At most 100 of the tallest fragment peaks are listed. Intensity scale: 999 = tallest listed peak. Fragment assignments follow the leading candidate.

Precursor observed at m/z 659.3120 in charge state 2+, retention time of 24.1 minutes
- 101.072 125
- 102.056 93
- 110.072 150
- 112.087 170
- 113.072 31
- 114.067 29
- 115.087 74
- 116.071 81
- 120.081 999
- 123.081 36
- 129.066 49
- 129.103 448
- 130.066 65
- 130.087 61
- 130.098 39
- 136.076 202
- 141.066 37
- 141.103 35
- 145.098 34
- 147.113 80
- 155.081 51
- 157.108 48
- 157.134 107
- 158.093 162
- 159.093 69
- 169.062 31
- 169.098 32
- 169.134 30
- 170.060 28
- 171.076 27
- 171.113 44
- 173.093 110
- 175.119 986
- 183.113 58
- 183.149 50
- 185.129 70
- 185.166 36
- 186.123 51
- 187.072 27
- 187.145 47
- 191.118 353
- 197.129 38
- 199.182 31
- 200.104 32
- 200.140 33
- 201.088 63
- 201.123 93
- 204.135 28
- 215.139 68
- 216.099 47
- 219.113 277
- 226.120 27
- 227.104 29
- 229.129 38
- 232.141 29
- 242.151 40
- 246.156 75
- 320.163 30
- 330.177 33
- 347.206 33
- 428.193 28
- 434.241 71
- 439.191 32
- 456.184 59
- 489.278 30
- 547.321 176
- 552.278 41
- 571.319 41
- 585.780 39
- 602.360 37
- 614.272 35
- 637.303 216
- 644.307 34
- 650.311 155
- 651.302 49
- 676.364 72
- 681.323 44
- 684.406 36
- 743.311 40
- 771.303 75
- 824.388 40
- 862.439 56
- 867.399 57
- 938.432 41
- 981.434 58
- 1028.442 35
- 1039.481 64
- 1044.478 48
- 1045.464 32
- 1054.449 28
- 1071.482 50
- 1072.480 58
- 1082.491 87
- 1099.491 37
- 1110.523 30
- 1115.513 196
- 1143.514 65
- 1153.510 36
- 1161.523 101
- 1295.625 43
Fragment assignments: -
Sequence: no confident match
Precursor neutral mass: 1316.609 Da

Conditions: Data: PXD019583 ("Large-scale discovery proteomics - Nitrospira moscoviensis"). The sample derives from Nitrospira moscoviensis. The digest was prepared with trypsin. Acquisition was done on Q Exactive.